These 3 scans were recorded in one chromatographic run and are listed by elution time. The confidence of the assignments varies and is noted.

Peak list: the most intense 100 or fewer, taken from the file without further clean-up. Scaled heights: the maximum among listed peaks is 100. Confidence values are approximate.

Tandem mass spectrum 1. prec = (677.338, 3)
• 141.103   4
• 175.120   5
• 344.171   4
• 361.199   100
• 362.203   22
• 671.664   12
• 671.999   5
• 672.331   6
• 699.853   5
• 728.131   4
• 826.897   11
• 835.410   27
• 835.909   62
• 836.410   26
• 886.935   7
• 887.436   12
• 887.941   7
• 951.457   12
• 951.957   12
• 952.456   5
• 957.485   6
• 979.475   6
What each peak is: y1 +R (175.120) | y2 +W (361.199) | y8 (957.485) | y14^2 (886.935) | y15^2 +E (951.457) | b11^2 (699.853) | b14^2 +VGD (835.410) | y2-17 (344.171) | b14-17^2 (826.897) | prec-17^3 (671.664) | y2+i (362.203) | prec-17^3+i (671.999) | prec-17^3+2i (672.331) | y14^2+i (887.436) | y14^2+2i (887.941) | y15^2+i (951.957) | y15^2+2i (952.456)
Candidates, best first: {"KEDTEK[+57.0215]ERPVEVGDWR": 0.10, "KEDTE[+57.0215]KERPVEVGDWR": 0.10, "KEDTEKE[+57.0215]RPVEVGDWR": 0.10, "KED[+57.0215]TEKERPVEVGDWR": 0.05, "none of these": 0.65}
Too few site-determining ions to place the modification firmly.
Measured neutral mass: 2028.992 Da

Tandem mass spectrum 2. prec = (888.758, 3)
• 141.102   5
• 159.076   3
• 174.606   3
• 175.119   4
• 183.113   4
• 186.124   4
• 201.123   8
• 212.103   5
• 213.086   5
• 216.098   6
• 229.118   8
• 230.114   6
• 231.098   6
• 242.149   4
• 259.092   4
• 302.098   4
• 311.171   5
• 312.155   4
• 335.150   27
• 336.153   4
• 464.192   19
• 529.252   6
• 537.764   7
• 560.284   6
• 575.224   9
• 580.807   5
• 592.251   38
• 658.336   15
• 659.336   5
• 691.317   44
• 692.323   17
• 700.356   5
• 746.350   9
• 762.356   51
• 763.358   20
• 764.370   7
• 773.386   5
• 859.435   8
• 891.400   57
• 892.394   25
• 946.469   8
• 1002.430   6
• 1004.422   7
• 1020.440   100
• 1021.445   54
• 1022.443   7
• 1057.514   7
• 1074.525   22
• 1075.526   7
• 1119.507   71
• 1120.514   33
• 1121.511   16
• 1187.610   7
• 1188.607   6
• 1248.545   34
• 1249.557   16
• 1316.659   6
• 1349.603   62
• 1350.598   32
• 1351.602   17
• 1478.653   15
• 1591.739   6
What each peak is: y1 +R (175.119) | y2 +C[+57.0215] (335.150) | y3 +E (464.192) | y4 +Q (592.251) | y5 +V (691.317) | y6 +A (762.356) | y7 +E (891.400) | y8 +E (1020.440) | y9 +V (1119.507) | y10 +E (1248.545) | y11 +T (1349.603) | b1 +[+57.0215]-K (186.124) | b4 +KMD (560.284) | b6 +AD (746.350) | b7 +L (859.435) | b8 +S (946.469) | b9 +Q (1074.525) | b9^2 (537.764) | b10 +L (1187.610) | b11^2 +Q (658.336) | b13^2 +TE (773.386) | y4-17 (575.224) | y8-18 (1002.430) | b9-17^2 (529.252) | LS-18 internal (183.113) | LS internal (201.123) | QT-18 internal (212.103) | TE-18 internal (213.086) | SQ internal (216.098) | DL internal (229.118) | QT internal (230.114) | TE internal (231.098) | QL internal (242.149) | EE internal (259.092) | DAD internal (302.098) | y2+i (336.153) | y5+i (692.323) | y6+i (763.358) | y8+i (1021.445) | y8+2i (1022.443) | b9+i (1075.526) | y9+i (1120.514) | y9+2i (1121.511) | b10+i (1188.607) | y10+i (1249.557) | y11+i (1350.598) | y11+2i (1351.602)
Candidates, best first: {"[+57.0215]-KKMDADLSQLQTEVEEAVQEC[+57.0215]R": 0.85, "none of these": 0.15}
Chemical formula: C108H182N32O42S2
Intensity explained: 89%
Measured neutral mass: 2663.252 Da

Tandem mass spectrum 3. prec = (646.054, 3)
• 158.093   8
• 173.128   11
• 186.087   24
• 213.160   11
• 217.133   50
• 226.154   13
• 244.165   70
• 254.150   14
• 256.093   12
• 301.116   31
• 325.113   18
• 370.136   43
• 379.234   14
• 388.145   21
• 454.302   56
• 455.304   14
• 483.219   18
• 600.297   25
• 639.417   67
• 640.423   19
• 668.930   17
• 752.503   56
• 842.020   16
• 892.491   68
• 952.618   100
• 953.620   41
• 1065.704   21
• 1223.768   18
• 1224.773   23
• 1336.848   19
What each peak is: y2 +PK (244.165) | y4 +PL (454.302) | y6 +GK (639.417) | y7 +L (752.503) | y9 +SI (952.618) | y10 +I (1065.704) | y12 +SA (1223.768) | y13 +L (1336.848) | y13^2 (668.930) | b2 +[+57.0215]-AG (186.087) | b3 +D (301.116) | b4 +S (388.145) | b6 +IV (600.297) | y2-18 (226.154) | b4-18 (370.136) | b5-18 (483.219) | a2 (158.093) | IV internal (213.160) | y4+i (455.304) | y6+i (640.423) | y9+i (953.620) | y12+i (1224.773)
Candidates, best first: {"[+57.0215]-AGDSIVLSAISILGKPLPK": 0.75, "none of these": 0.25}
Measured neutral mass: 1935.140 Da

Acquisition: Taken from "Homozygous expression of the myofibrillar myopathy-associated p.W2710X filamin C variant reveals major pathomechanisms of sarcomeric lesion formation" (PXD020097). Sample: Mus musculus. The study examines homozygous knock-in mice carrying the myofibrillar myopathy-associated filamin C p.W2711X truncation to uncover mechanisms of sarcomeric lesion formation. Type I and type II fibers were laser-microdissected from soleus muscle of homozygous and wild-type mice and compared by label-free spectral-counting proteomics. Digestion was done with trypsin. Mass spectrometer used: Q Exactive.